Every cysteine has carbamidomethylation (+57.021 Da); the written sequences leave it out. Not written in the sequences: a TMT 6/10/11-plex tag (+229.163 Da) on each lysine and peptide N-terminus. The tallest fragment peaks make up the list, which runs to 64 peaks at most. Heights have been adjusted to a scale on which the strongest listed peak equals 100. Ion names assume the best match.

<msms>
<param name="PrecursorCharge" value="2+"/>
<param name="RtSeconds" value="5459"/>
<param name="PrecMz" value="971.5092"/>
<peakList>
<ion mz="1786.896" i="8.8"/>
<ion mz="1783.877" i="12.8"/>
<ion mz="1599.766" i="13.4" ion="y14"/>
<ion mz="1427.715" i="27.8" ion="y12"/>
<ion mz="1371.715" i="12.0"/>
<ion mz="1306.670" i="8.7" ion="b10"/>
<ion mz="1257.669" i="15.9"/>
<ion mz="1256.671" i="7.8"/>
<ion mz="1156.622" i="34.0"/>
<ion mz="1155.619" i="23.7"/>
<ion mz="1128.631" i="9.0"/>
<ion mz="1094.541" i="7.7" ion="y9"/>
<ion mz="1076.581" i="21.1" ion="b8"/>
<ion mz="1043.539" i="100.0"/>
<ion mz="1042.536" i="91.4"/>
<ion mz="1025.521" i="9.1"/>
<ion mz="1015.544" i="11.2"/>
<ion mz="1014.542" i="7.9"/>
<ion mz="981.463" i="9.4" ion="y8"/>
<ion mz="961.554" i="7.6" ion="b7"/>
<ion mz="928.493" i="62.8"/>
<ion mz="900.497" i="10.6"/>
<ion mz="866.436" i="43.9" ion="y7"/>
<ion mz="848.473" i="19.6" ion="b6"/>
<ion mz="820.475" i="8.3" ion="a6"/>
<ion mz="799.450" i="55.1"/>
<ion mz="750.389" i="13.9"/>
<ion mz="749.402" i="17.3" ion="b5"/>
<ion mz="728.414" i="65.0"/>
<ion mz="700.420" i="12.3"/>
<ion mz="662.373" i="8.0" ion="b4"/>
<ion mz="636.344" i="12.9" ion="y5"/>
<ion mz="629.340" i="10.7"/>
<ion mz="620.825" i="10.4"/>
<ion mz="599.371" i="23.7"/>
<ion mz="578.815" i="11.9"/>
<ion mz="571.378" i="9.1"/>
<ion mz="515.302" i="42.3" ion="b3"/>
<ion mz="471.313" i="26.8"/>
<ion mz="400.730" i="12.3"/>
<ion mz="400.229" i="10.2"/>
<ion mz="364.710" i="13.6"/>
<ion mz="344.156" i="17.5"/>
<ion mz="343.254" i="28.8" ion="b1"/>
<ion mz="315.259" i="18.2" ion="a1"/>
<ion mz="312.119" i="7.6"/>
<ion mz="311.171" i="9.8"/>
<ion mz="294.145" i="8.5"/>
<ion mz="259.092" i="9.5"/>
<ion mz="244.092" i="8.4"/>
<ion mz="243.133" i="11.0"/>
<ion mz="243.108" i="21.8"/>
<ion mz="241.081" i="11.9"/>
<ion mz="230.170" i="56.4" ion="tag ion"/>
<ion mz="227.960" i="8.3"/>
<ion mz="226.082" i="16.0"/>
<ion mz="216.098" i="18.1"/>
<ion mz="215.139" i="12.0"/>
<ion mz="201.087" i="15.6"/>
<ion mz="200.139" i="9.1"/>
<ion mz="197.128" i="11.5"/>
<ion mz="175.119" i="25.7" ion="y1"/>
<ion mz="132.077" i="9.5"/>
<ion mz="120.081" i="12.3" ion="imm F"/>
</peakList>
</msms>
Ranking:
  LGDFSVIDTEFSNIR, probability 0.99
Monoisotopic mass: 1941.0046 Da
Matched intensity: 30%
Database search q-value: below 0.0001
Order taken from the database: G2-D3, T9-E10, F11-I14

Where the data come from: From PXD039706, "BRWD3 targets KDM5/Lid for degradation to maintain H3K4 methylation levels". The sample analysed here came from Drosophila melanogaster. Experimental condition: material: embryos; time: 18-24 h after egg laying; extract: anti-HA immunoprecipitation; mixed conditions: BRWD3-HA IP and Oregon-R control IP, 3 replicates each. The digesting enzyme was trypsin. Data were collected with HCD fragmentation on Orbitrap Fusion.